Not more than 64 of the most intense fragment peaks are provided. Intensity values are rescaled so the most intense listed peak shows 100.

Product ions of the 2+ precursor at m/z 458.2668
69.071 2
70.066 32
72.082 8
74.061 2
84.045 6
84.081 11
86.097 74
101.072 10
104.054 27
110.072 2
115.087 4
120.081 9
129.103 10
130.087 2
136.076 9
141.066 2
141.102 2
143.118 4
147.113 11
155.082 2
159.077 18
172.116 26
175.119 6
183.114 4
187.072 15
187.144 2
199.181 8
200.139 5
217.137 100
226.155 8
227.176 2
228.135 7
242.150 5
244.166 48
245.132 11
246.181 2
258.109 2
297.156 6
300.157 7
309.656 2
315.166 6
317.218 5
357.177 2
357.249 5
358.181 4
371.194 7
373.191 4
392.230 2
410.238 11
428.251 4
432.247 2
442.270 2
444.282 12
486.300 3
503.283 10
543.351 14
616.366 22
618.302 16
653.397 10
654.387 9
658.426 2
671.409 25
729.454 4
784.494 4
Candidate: MIQVSLPK, probability 0.99
PTMs: none
Elemental formula: C41H74N10O11S
Mass error: -7.5 ppm
Share of listed intensity explained: 68%
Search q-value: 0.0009
Order not fixed by the main ion series: none
Assignments:
69.071 2 ?
70.066 32 imm. P
72.082 8 imm. V
74.061 2 ?
84.045 6 imm. Q-NH3
84.081 11 imm. K-NH3
86.097 74 imm. L/I
101.072 10 imm. Q
104.054 27 imm. M
110.072 2 ?
115.087 4 ?
120.081 9 ?
129.103 10 y1-H2O
130.087 2 y1-NH3
136.076 9 ?
141.066 2 ?
141.102 2 ?
143.118 4 ?
147.113 11 y1
155.082 2 ?
159.077 18 ?
172.116 26 ?
175.119 6 ?
183.114 4 ?
187.072 15 ?
187.144 2 ?
199.181 8 ?
200.139 5 internal-QV-CO
217.137 100 a2
226.155 8 y2-H2O
227.176 2 ?
228.135 7 internal-QV
242.150 5 internal-IQ
244.166 48 y2
245.132 11 b2
246.181 2 ?
258.109 2 ?
297.156 6 internal-QVS-H2O
300.157 7 ?
309.656 2 ?
315.166 6 internal-QVS
317.218 5 ?
357.177 2 ?
357.249 5 y3
358.181 4 ?
371.194 7 ?
373.191 4 b3
392.230 2 ?
410.238 11 ?
428.251 4 internal-IQVS
432.247 2 ?
442.270 2 ?
444.282 12 y4
486.300 3 ?
503.283 10 ?
543.351 14 y5
616.366 22 ?
618.302 16 ?
653.397 10 y6-H2O
654.387 9 y6-NH3
658.426 2 ?
671.409 25 y6
729.454 4 ?
784.494 4 y7

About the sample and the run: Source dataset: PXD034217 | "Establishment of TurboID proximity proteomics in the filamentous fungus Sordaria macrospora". The sample material stems from Sordaria macrospora. Sample details: material: mycelium; medium: Sordaria Westergaard's medium with 50 nM biotin and 40 mg/L arginine; time: 4 days growth; treatment: biotin boost 10 µM, 30 min; extract: biotin affinity purification (Strep-Tactin). Digestion: trypsin. The peptides were measured on Q Exactive HF. Fragment m/z values are singly charged equivalents where a charge could be assigned, and as recorded otherwise.